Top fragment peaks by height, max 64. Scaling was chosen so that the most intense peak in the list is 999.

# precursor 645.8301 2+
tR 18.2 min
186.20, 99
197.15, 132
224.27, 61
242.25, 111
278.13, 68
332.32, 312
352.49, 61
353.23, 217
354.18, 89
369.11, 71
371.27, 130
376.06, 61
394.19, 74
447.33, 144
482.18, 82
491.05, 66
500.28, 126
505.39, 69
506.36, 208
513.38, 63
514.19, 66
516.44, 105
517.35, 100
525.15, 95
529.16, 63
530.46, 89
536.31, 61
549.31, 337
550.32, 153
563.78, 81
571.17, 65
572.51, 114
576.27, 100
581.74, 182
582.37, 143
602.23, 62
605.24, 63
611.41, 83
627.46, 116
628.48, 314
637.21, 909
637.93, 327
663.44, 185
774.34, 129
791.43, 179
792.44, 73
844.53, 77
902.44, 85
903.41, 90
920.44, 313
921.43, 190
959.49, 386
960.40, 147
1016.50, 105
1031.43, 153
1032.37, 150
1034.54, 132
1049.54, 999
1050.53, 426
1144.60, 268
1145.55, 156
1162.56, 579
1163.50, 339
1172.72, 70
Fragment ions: 332.32 [y3]; 447.33 [y4]; 576.27 [y5]; 663.44 [y6]; 791.43 [y7]; 920.44 [y8]; 1049.54 [y9]; 1162.56 [y10]; 581.74 [y10++]; 242.25 [b2]; 371.27 [b3]; 500.28 [b4]; 628.48 [b5]; 844.53 [b7]; 959.49 [b8]; 1016.50 [b9]; 1144.60 [b10]; 902.44 [y8-H2O]; 903.41 [y8-NH3]; 516.44 [y9-H2O++]; 224.27 [b2-H2O]; 353.23 [b3-H2O]; 611.41 [b5-NH3]; 637.21 [p-H2O++]; 792.44 [y7 13C]; 921.43 [y8 13C]; 960.40 [b8 13C]; 1050.53 [y9 13C]; 1163.50 [y10 13C]
Best candidate: KIEEQSEDGKK [99%]
PTMs: none; Elemental formula: C53H91N15O22; Calculated mass: 1289.6463 Da; Mass error: -0.5 ppm; Explained intensity: 65%; Cleavages seen: 10 of 10; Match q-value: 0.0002; Precursor neutral mass: 1289.646 Da; Stretches of unproven order: none

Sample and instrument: Sample conditions: organism: enrichment culture (Acetobacterium wieringae and Comamonas sp.); material: cells; medium: H2/bicarbonate minimal medium; treatment: isoprene; time: 10 days. Cleaved with trypsin. Instrument: Orbitrap Fusion Lumos; fragmentation: HCD. Fragments were measured at unit resolution, so match them within 0.5 m/z.